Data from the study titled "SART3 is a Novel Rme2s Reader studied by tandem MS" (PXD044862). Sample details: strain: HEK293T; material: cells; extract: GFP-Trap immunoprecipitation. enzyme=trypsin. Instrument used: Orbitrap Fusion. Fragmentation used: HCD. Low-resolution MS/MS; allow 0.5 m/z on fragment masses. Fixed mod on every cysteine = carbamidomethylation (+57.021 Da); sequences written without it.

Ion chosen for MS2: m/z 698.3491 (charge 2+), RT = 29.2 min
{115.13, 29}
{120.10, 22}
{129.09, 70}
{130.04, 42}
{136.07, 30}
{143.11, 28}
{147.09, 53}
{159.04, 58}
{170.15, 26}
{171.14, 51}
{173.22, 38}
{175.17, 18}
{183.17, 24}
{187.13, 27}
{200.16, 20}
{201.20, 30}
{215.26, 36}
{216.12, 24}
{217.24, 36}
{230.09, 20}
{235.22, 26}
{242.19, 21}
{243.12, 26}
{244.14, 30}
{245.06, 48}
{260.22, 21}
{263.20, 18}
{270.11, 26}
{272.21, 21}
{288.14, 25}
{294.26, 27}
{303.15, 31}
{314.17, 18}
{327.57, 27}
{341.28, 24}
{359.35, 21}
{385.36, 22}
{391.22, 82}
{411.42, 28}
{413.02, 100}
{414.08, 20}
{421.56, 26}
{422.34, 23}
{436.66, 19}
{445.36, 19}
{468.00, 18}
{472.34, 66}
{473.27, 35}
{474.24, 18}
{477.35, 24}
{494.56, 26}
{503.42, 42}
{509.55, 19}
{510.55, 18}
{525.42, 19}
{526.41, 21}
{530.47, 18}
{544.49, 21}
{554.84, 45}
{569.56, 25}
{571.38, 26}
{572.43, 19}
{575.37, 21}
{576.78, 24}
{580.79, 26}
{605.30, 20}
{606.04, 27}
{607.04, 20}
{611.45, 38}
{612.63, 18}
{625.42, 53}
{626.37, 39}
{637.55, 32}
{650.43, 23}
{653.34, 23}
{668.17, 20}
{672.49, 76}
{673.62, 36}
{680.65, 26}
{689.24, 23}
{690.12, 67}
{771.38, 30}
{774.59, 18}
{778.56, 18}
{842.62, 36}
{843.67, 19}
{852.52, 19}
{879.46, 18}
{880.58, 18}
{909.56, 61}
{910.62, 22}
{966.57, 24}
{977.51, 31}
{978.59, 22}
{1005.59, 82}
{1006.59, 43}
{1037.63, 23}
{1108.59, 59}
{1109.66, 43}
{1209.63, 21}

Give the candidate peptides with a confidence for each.
- WTAQGARPHPFQ	almost certain, 99%

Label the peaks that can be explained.
391.22 (y3), 1005.59 (b9), 129.09 (y1-H2O), 909.56 (y8), 1108.59 (y10), 147.09 (y1), 625.42 (y5), 554.84 (y10++), 1006.59 (b9 isotope), 1109.66 (y10 isotope), 503.42 (b9++), 771.38 (b7), 294.26 (y2), 270.11 (b2-H2O), 288.14 (b2), 341.28 (b3-H2O), 1037.63 (y9), 910.62 (y8 isotope), 120.10 (imm F), 260.22 (a2), 1209.63 (y11), 359.35 (b3), 852.52 (y7)

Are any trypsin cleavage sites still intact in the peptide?
No.

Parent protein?
Polyadenylate-binding protein 1 (PABPC1, P11940), residues 437 to 448; the same sequence is also encoded elsewhere (other genes: 1).

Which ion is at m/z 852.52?
Identity of m/z 852.52: y7 - the last 7 residues (ARPHPFQ), charge 1+.

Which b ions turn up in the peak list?
b2, b3, b7 and b9.